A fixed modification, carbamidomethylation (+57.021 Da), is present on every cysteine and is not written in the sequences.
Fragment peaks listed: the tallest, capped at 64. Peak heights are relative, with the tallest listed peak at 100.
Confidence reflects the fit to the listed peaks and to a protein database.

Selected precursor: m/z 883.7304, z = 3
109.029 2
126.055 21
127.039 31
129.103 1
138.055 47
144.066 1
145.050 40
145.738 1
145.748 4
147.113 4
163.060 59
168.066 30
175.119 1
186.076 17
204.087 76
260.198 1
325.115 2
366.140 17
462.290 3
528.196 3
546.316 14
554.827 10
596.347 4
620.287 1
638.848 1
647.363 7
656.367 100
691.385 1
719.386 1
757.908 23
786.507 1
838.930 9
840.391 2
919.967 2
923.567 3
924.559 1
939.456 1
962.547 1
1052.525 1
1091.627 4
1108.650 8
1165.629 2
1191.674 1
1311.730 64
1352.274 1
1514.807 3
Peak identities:
ion	m/z
y1-H2O	129.103
HexNAc fragment	138.055
HexNAc fragment	144.066
y1	147.113
HexNAc-2H2O	168.066
HexNAc-H2O	186.076
HexNAc	204.087
y2	260.198
HexHexNAc	366.140
y9++	462.290
Hex2HexNAc	528.196
Y0++	554.827
b7-NH3	620.287
Y1++	656.367
Y2++	757.908
y8	786.507
Y3++	838.930
Y4++	919.967
y9	923.567
b10	962.547
Y0	1108.650
Y1	1311.730
Y2	1514.807
Sequence: AN[Glycan:HexNAc2Hex7]HSGAVVLLK (90%)
Modified residues: an N-glycan of composition HexNAc2Hex7 on N2 | Elemental formula: C107H181N17O59 | Explained intensity: 68% | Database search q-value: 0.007 | Organism: Homo sapiens | Measured neutral mass: 2648.169 Da | Residues the ladder does not order: A1-N2, S4-L9

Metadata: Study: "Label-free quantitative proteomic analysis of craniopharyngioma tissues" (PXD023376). Derived from Homo sapiens. Sample details: material: tumor tissue; clinical group: adamantinomatous craniopharyngioma. The peptides come from proteins digested with trypsin. Instrument: Q Exactive Plus, HCD.